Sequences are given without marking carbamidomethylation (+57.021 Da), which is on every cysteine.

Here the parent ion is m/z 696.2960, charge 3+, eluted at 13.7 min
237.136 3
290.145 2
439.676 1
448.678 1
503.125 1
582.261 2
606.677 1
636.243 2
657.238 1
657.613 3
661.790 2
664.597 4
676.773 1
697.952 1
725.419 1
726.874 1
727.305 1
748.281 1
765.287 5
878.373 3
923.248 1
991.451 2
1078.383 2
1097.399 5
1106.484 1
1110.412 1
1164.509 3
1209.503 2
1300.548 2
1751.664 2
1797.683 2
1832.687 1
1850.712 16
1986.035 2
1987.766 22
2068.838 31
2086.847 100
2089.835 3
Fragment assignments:
661.79,y11++
636.24,b6
765.29,b7
878.37,b8
1209.50,b11
Possible identities:
* SCSPGFELMEAPGECCKK	60%
* none of these	40%
Observed mass: 2085.866 Da

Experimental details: Organism(s): Homo sapiens. Digest: trypsin. Acquisition instrument: maXis.